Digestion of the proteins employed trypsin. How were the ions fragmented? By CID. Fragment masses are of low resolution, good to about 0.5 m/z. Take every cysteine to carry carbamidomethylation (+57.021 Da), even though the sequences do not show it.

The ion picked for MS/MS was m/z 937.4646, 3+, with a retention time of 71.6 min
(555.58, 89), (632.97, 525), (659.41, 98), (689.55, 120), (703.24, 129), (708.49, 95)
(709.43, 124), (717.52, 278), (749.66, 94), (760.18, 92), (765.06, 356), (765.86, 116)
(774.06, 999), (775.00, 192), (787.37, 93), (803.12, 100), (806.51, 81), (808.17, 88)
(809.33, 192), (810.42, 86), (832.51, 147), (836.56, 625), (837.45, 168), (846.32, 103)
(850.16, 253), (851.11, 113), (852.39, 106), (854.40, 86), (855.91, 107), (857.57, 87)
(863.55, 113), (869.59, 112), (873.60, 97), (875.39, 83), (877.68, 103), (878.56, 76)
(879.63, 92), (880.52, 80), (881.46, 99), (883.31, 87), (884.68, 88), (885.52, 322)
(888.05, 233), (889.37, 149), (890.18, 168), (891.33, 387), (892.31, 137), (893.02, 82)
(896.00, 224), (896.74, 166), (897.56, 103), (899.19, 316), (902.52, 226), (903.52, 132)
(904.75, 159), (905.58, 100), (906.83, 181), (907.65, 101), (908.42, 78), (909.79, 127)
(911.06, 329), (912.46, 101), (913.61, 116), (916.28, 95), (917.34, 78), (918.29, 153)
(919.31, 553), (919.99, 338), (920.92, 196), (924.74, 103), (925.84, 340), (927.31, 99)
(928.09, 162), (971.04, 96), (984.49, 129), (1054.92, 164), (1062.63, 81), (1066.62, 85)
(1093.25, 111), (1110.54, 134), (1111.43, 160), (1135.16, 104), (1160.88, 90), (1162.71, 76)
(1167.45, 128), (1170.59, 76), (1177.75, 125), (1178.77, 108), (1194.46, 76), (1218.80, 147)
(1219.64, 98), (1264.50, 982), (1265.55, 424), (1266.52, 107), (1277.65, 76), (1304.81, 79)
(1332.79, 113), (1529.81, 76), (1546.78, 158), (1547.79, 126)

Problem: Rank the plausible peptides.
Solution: EGAPTAVSHGLWLNIPDYDAPTQMVK
Posterior probability: 99%

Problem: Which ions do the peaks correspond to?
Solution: 632.97 y11 2+, 703.24 y6, 717.52 b14 2+, 774.06 y7 or b15 2+, 850.16 b9, 851.11 b9 13C, 889.37 y8, 896.00 y15 2+, 1167.45 y10, 1264.50 y11, 1265.55 y11 13C

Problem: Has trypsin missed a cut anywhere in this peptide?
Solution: No missed sites.